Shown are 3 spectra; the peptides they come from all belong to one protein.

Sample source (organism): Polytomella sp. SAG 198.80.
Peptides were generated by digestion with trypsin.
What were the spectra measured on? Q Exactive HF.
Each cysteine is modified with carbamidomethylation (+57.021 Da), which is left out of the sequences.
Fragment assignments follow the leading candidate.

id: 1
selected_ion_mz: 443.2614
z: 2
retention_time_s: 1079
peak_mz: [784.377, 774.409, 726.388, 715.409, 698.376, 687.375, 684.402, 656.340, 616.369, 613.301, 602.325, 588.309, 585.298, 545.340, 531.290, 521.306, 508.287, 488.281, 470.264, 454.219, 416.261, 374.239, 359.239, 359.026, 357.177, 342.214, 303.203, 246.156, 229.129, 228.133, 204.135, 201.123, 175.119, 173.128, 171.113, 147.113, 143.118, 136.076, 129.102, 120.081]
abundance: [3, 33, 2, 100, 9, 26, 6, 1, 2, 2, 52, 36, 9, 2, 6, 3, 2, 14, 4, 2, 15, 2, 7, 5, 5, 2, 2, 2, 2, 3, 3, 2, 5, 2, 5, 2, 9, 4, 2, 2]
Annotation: [(175.119, "y1"), (246.156, "y2"), (359.239, "y3"), (488.281, "y4"), (602.325, "y5"), (715.409, "y6"), (171.113, "b2"), (229.129, "y2-NH3"), (342.214, "y3-NH3"), (585.298, "y5-NH3"), (698.376, "y6-NH3"), (143.118, "a2"), (228.133, "int(LN)"), (357.177, "int(LNE)")]
Peptide: AVLNELAR (very strong)

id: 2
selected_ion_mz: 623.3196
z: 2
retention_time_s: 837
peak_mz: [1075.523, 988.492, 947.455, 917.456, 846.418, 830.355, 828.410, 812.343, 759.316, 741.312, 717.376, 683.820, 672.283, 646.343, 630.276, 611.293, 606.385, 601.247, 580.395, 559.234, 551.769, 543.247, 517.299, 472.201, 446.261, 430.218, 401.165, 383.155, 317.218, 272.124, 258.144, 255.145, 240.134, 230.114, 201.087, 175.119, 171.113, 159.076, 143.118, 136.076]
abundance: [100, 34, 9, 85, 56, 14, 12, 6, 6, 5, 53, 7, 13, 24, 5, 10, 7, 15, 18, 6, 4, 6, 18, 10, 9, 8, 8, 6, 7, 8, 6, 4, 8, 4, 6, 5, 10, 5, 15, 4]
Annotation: [(317.218, "y3"), (446.261, "y4"), (517.299, "y5"), (646.343, "y6"), (717.376, "y7"), (846.418, "y8"), (917.456, "y9"), (988.492, "y10"), (1075.523, "y11"), (171.113, "b2"), (258.144, "b3"), (828.410, "y8-H2O"), (240.134, "b3-H2O"), (143.118, "a2"), (159.076, "int(SA)"), (201.087, "int(AE)"), (230.114, "int(SAA)"), (272.124, "int(AAE)"), (401.165, "int(AEAE)")]
Peptide: AVSAAEAEAEAVK (very strong)

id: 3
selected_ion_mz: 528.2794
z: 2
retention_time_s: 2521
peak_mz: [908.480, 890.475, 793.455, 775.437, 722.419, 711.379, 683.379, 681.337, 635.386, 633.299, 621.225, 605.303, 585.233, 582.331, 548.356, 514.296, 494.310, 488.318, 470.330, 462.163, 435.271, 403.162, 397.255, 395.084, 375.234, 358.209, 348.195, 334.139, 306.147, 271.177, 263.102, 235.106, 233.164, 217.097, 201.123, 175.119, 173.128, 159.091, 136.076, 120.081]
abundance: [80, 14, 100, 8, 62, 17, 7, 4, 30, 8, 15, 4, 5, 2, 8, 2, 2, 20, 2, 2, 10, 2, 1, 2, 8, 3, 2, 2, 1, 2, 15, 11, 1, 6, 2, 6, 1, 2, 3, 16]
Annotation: [(175.119, "y1"), (375.234, "y3"), (488.318, "y4"), (635.386, "y5"), (722.419, "y6"), (793.455, "y7"), (908.480, "y8"), (263.102, "b2"), (334.139, "b3"), (271.177, "y2-NH3"), (358.209, "y3-NH3"), (775.437, "y7-H2O"), (890.475, "y8-H2O"), (403.162, "b4-H2O"), (235.106, "a2"), (306.147, "a3"), (173.128, "int(LS-CO)"), (201.123, "int(LS)"), (120.081, "imm(F)")]
Peptide: FDASFLSLR (very strong)

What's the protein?
Major facilitator superfamily (MFS) profile domain-containing protein (PPAR00522_LOCUS13057, A0A7S0YI33, Polytomella parva).

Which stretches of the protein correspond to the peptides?
AVLNELAR (221-228), AVSAAEAEAEAVK (315-327), FDASFLSLR (360-368).

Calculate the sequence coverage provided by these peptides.
5% coverage, from 30 of 555 residues.